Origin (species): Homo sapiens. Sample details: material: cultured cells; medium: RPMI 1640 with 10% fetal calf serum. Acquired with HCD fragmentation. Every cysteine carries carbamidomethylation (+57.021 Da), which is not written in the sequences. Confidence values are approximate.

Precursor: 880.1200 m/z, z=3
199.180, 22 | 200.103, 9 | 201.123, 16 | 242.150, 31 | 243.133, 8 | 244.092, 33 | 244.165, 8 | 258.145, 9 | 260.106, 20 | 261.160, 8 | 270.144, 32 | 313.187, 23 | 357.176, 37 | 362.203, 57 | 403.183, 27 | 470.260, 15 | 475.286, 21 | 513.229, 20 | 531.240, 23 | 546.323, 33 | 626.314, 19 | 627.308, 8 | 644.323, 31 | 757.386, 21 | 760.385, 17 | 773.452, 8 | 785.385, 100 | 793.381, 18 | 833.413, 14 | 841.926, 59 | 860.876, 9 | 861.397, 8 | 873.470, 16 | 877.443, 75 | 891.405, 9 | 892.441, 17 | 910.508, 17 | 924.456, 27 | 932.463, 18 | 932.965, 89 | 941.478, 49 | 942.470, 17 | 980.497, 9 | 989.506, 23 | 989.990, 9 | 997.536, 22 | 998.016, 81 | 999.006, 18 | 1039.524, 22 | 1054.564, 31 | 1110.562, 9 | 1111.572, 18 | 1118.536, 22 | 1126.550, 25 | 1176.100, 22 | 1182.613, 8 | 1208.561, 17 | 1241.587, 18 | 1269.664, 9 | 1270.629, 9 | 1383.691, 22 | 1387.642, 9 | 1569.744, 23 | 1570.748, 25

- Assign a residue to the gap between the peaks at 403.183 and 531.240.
  The spacing comes out at 128.057. That corresponds to glutamine (Q), residue mass 128.059.

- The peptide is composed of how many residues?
  Peptide length = 25 residues.

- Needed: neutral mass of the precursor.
  M = (m/z − 1.00728) × 3 = 2637.338 Da.

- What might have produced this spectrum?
  SSIDQLLQALGENSANSHNIALSQK
Reliability: very strong

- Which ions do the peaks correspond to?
  200.103 [internal-QA]; 201.123 [internal-SI]; 242.150 [internal-QL]; 244.092 [internal-DQ]; 258.145 [y2-NH3]; 270.144 [b3-H2O]; 313.187 [internal-LQA]; 357.176 [internal-IDQ]; 362.203 [y3]; 403.183 [b4]; 470.260 [internal-IDQL]; 475.286 [y4]; 513.229 [b5-H2O]; 531.240 [b5]; 546.323 [y5]; 626.314 [b6-H2O]; 644.323 [b6]; 773.452 [y7]; 785.385 [y15^2]; 833.413 [y16-NH3^2]; 841.926 [y16^2]; 877.443 [y17^2]; 910.508 [y8]; 924.456 [b18-H2O^2]; 932.463 [y18-H2O^2]; 932.965 [y18-NH3^2]; 941.478 [y18^2]; 989.506 [y19-NH3^2]; 997.536 [y9]; 998.016 [y19^2]; 1054.564 [y20^2]; 1111.572 [y10]; 1176.100 [y22^2]; 1182.613 [y11]; 1269.664 [y12]; 1383.691 [y13]; 1569.744 [y15]; 1570.748 [y15 isotope]

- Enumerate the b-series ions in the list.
  b4, b5 and b6.

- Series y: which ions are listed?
  y3, y4, y5, y7, y8, y9, y10, y11, y12, y13, y15, y16, y17, y18, y19, y20 and y22.

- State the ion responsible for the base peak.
  Identity of m/z 785.385: y15^2 - the last 15 residues (GENSANSHNIALSQK), charge 2+.

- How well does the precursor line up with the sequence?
  From the calculated m/z, 880.1192, an error of +0.9 ppm follows.